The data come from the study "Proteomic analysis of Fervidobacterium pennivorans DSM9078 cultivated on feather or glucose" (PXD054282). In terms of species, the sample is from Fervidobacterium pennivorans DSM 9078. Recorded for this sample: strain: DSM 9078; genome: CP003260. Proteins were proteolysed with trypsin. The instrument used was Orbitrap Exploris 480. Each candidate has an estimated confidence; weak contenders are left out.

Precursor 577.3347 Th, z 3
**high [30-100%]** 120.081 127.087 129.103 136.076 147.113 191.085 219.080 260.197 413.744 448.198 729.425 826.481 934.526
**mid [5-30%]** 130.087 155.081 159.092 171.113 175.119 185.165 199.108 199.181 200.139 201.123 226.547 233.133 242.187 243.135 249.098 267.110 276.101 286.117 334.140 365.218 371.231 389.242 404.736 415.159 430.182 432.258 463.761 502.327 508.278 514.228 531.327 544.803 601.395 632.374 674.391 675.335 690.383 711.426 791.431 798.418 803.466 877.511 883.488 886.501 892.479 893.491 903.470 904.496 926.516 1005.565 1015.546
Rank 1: LGYKIDITPPTVVTGR
Estimated confidence: 0.99
Elemental formula: C79H132N20O23; Calculated mass: 1728.9774 Da; Matched intensity: 23%; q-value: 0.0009; Protein match: Inhibitor of MCP methylation, CheC (Ferpe_1040, H9UCA4); Residues: 107-122; Neutral mass: 1728.982 Da
Marked peaks: 729.425 (y7), 413.744 (y8^2+), 136.076 (imm. Y), 826.481 (y8), 632.374 (y6), 365.218 (y7^2+), 531.327 (y5), 432.258 (y4), 690.383 (b6), 803.466 (b7), 404.736 (y8-18^2+), 171.113 (b2), 175.119 (y1), 886.501 (b8-18)